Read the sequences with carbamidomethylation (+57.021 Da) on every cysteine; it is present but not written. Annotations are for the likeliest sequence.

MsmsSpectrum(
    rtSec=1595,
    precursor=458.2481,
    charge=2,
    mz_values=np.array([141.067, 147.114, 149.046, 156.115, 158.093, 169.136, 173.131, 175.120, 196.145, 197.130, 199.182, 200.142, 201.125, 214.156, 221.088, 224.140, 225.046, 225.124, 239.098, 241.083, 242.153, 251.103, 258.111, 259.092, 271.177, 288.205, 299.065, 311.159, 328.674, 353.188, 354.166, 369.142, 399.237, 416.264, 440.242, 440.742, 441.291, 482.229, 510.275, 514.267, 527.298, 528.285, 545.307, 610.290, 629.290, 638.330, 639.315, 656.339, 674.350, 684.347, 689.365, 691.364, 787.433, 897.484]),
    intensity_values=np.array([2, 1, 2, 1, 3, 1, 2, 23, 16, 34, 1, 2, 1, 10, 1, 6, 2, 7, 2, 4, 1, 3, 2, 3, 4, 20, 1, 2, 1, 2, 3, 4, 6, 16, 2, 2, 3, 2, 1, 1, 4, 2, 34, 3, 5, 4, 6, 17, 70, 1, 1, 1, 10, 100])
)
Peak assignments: 175.12 (y1 +R), 288.21 (y2 +L), 416.26 (y3 +Q), 545.31 (y4 +E), 674.35 (y5 +E), 787.43 (y6 +L), 242.15 (b2 +QL), 158.09 (y1-NH3), 271.18 (y2-NH3), 399.24 (y3-NH3), 527.30 (y4-H2O), 528.29 (y4-NH3), 656.34 (y5-H2O), 328.67 (y5-H2O^2), 224.14 (b2-H2O), 225.12 (b2-NH3), 353.19 (b3-H2O), 354.17 (b3-NH3), 482.23 (b4-H2O), 610.29 (b5-H2O), 214.16 (a2), 241.08 (internal EE-H2O), 258.11 (internal EQ), 259.09 (internal EE)
Peptide: QLEEQLR (0.90)
Modified residues: none; Theoretical neutral mass: 914.4821 Da; Precursor mass error: -0.5 ppm; Explained intensity: 55%; Cleavages seen: 6 of 6; Precursor neutral mass: 914.482 Da

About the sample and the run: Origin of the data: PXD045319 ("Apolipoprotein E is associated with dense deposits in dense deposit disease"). organism=Homo sapiens. The sample: material: laser-microdissected glomeruli (FFPE kidney biopsy); clinical group: dense deposit disease. Protein digestion was performed with trypsin.